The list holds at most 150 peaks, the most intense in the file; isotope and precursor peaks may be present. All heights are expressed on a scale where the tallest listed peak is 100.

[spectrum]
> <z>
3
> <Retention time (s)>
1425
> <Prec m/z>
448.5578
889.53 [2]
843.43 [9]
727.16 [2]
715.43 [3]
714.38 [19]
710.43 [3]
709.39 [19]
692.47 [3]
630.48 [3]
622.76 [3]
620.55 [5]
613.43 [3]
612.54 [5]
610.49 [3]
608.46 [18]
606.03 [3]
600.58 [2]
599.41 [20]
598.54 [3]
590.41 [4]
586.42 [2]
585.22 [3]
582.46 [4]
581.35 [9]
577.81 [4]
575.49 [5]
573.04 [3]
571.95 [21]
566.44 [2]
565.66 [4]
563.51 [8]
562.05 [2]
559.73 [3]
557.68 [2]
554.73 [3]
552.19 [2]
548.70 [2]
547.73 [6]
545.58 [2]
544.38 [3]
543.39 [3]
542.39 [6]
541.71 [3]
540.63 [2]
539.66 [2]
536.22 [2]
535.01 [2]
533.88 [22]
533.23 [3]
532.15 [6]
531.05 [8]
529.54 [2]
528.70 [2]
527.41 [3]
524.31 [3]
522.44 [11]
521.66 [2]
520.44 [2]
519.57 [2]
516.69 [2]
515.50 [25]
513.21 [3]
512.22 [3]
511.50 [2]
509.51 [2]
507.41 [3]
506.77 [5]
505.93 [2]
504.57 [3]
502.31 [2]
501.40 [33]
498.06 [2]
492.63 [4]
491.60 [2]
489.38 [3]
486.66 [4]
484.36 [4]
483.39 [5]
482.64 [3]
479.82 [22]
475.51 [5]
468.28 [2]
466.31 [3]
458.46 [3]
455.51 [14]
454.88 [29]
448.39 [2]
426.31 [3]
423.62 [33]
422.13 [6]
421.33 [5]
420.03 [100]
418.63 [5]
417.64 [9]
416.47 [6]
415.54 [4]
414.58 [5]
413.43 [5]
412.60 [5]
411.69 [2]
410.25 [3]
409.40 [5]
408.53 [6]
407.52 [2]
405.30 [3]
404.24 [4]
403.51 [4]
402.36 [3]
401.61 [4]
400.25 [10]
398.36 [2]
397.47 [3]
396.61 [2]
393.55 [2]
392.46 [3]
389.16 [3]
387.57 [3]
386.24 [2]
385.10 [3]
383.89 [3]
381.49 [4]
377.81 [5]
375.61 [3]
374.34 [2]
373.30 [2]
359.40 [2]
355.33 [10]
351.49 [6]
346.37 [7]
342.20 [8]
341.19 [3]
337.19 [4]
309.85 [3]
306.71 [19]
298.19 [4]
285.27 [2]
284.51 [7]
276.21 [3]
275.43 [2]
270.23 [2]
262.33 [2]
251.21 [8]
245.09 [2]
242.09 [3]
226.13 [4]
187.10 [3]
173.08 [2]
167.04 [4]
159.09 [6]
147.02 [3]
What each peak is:
y_2 +EK 276.21
y_4 +PK 501.40
y_4 2+ 251.21
y_8 889.53
b_2 +(cam)-HF 342.20
b_4 +IS 542.39
b_6 +GD 714.38
b_7 +E 843.43
b_10 3+ +PKE 400.25
y_5-H2O 2+ 306.71
b_5-H2O 581.35
b_5 or b_10 2+ 599.41
y_4 isotope 502.31
b_4 isotope 543.39
b_5-H2O isotope 582.46
b_6 isotope 715.43
Match: (cam)-HFISGDEPKEK
Confidence: 50%
Other possibilities: H(cam)FISGDEPKEK 40%

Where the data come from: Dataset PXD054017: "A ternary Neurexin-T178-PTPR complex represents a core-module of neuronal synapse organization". Species in the dataset: Mus musculus and Rattus norvegicus. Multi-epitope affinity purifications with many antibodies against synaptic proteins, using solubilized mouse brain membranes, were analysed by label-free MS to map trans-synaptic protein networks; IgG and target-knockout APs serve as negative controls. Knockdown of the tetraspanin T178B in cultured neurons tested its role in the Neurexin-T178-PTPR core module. Recorded for this sample: material: brain membrane fraction; treatment: affinity purification with anti-RTN4R; method: Orbitrap Elite, CID top10. Protein cleavage by trypsin. Fragment masses are of low resolution, good to about 0.5 m/z.